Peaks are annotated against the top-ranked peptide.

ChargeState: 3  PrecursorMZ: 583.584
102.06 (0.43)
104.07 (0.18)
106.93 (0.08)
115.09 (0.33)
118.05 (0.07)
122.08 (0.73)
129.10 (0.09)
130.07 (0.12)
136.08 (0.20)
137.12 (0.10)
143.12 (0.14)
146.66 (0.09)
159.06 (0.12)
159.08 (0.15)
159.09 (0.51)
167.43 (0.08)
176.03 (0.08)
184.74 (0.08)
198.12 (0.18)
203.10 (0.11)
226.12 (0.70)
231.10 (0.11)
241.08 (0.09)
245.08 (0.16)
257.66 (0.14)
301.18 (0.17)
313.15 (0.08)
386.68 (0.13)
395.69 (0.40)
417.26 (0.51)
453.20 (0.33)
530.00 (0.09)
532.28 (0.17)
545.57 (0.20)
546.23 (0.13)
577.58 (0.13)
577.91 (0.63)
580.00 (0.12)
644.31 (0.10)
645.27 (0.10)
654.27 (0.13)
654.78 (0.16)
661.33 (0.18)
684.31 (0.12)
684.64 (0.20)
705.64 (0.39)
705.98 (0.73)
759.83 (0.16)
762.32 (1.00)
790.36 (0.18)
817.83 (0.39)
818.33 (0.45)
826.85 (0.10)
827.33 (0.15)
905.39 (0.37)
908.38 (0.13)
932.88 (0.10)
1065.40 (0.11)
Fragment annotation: 102.06 -> imm E, 159.09 -> imm W, 198.12 -> a2, 226.12 -> b2, 245.08 -> internal DE, 313.15 -> b3, 386.68 -> y6-H2O++, 395.69 -> y6++, 417.26 -> y3, 453.20 -> y7++, 532.28 -> y4, 546.23 -> y8++, 577.58 -> parent-H2O+++, 577.91 -> parent-NH3+++, 644.31 -> y5-NH3, 645.27 -> y10-H2O++, 661.33 -> y5, 762.32 -> y12++, 790.36 -> y6, 817.83 -> y13-NH3++, 818.33 -> y13-NH3++ isotope, 827.33 -> b7-NH3, 905.39 -> y7
Leading candidate: PQSEESWDEEDKRN (firm, 99%)
Formula: C71H105N21O31 | Matched intensity: 55% | Bond coverage: 8 of 13 | Species: Homo sapiens | Observed mass: 1747.730 Da

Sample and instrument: The biological material was derived from Homo sapiens. The fragmentation method was HCD.